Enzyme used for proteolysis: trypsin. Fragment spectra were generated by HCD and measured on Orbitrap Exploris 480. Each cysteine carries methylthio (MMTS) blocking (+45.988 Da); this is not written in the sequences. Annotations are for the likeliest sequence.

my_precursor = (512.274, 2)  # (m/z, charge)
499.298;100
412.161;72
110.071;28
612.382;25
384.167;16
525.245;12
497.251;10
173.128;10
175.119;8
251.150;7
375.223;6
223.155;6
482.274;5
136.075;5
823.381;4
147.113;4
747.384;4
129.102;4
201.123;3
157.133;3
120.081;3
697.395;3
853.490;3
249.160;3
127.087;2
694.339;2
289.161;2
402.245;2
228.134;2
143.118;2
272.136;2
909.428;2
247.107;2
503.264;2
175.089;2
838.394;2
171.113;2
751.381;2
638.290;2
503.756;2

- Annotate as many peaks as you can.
  175.119 is y1 | 289.161 is y2 | 402.245 is y3 | 251.150 is b2 | 272.136 is y2-NH3 | 223.155 is a2 | 503.264 is prec-H2O++ | 503.756 is prec-NH3++ | 110.071 is imm H

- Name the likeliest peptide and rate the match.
  HLQNEINR
Confidence in the match: strong, 95%